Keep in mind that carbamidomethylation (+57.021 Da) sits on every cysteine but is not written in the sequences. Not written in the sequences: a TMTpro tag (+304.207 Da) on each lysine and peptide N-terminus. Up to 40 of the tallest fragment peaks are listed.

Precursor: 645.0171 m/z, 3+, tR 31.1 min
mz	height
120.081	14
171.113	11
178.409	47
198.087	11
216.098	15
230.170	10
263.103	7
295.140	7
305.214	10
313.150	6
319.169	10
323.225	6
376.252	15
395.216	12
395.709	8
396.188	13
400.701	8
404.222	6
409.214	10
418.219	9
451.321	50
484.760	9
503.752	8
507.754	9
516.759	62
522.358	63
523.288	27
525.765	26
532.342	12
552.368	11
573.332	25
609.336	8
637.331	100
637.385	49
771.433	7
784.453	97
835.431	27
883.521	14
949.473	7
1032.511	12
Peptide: AM[+15.9949]NPTNTVFDAK (prob. 99%)
Molecular formula: C72[13C]14H139N17[15N]4O26S | Explained intensity: 67% | Cleavages seen: 10 of 11 | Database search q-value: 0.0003 | Protein's organism: Homo sapiens
Marked peaks:
120.08  immonium F
198.09  TN-H2O internal
216.10  TN internal
263.10  FD internal
295.14  NPT-H2O internal
305.21  cleaved tag
313.15  NPT internal
376.25  b1
451.32  y1
522.36  y2
523.29  b2
573.33  b3-CH4SO
609.34  a3
637.33  b3
637.39  y3
771.43  b5-CH4SO
784.45  y4
835.43  b5
883.52  y5
949.47  b6
1032.51  b7-H2O

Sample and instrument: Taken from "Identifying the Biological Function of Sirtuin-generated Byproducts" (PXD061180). Organism: Homo sapiens. Recorded for this sample: strain: HCT116; material: cell lysate; extract: soluble fraction after 48-58 °C heat gradient; multiplexed treatments: water control, O-acetyl-ADP-ribose, ADP-ribose, nicotinamide, NAD, AMP (1 mM each). Proteolysis: trypsin. The fragmentation method was HCD, and the measurements were made on Orbitrap Fusion Lumos.